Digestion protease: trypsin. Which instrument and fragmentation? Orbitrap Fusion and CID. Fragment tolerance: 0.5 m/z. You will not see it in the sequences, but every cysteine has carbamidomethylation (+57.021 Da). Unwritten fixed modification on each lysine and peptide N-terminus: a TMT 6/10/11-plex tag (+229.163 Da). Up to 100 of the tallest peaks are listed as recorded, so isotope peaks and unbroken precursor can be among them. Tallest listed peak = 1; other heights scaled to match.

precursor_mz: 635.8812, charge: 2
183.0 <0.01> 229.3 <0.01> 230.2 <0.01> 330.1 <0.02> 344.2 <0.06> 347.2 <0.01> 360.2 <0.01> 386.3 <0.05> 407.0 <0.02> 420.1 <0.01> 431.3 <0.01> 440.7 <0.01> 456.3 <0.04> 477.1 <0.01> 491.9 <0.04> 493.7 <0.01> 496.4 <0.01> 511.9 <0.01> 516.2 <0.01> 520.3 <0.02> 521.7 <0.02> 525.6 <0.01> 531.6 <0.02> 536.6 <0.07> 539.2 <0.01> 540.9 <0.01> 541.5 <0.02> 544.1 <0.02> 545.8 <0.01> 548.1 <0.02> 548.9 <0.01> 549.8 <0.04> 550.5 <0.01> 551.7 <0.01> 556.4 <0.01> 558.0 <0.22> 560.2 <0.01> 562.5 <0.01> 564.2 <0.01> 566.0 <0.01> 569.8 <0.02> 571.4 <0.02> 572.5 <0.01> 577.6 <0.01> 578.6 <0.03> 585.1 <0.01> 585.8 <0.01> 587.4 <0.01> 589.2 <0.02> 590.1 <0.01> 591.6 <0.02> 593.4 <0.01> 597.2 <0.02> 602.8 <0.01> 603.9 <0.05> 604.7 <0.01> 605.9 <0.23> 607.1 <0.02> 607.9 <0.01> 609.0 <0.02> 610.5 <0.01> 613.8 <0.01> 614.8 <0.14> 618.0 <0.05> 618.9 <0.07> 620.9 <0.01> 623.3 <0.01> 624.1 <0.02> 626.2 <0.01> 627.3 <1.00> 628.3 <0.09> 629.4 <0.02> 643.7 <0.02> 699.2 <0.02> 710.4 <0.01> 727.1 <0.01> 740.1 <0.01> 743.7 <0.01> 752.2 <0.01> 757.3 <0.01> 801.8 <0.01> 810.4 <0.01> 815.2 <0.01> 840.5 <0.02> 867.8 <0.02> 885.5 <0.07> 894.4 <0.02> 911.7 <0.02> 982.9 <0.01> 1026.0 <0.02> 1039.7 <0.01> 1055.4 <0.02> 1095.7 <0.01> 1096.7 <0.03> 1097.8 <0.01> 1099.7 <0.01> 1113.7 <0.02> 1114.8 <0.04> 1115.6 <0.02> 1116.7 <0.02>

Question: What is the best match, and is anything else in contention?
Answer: RQNVLAAGGR
Posterior probability: 0.99
Next best: nothing close

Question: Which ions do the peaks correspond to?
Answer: 885.5 (y9), 386.3 (b1), 628.3 (b3), 840.5 (b5), 911.7 (b6), 456.3 (b6^2), 491.9 (b7^2), 1096.7 (b9), 627.3 (prec-H2O^2), 629.4 (b3 iso1), 1097.8 (b9 iso1)

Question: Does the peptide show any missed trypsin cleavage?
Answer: Missed sites: 1, after R1.